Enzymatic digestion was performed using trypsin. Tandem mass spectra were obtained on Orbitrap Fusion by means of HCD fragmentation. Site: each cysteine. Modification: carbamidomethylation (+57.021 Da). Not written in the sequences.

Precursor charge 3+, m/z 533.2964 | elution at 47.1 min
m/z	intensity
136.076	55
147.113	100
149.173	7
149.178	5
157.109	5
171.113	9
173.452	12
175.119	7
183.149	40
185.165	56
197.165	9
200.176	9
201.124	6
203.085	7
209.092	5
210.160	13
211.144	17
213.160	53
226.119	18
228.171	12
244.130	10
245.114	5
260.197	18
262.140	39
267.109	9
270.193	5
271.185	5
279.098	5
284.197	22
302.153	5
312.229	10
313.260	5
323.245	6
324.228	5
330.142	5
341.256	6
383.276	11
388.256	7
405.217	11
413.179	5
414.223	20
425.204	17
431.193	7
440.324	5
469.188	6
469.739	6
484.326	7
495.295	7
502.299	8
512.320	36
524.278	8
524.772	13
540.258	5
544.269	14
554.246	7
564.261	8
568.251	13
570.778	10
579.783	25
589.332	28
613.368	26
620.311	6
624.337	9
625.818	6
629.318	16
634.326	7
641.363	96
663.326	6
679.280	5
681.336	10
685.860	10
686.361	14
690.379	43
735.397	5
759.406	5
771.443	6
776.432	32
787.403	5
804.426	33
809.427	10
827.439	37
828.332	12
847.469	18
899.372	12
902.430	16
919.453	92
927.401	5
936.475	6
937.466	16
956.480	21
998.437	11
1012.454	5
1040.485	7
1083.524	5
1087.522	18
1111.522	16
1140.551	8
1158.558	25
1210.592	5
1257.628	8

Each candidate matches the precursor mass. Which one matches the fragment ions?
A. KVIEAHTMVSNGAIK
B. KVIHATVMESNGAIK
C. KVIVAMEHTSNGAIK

It is C, KVIVAMEHTSNGAIK.

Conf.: 99%
Annotation: y(1) (147.11) | a(2) (200.18) | b(2)-H2O (210.16) | b(2)-NH3 (211.14) | b(2) (228.17) | y(2) (260.20) | internal-IVA (284.20) | internal-VAM (302.15) | internal-VIV (312.23) | a(3) (313.26) | b(3)-H2O (323.25) | b(3)-NH3 (324.23) | internal-SNGA (330.14) | b(3) (341.26) | y(4) (388.26) | y(8)-H2O^2+ (405.22) | y(8)^2+ (414.22) | internal-VAME (431.19) | b(4) (440.32) | internal-AMEH (469.19) | y(9)-H2O^2+ (469.74) | y(5) (502.30) | y(10)^2+ (544.27) | y(11)-H2O^2+ (570.78) | y(11)^2+ (579.78) | y(6) (589.33) | y(12)-H2O^2+ (620.31) | b(12)-NH3^2+ (625.82) | y(12)^2+ (629.32) | b(12)^2+ (634.33) | y(13)^2+ (685.86) | y(13)^2+ M+1 (686.36) | y(7) (690.38) | y(14)^2+ (735.40) | b(7) (771.44) | y(8)-H2O (809.43) | y(8) (827.44) | y(9) (956.48) | y(10) (1087.52) | y(11)-H2O (1140.55) | y(11) (1158.56) | y(12) (1257.63)
Probably co-isolated: RLLEEYDK, charge 2, m/z 533.28; its peaks: y(2) (262.14) | b(2) (270.19) | b(3) (383.28) | y(3) (425.20) | b(4) (512.32) | y(4) (554.25) | b(5) (641.36) | b(6) (804.43) | b(7) (919.45)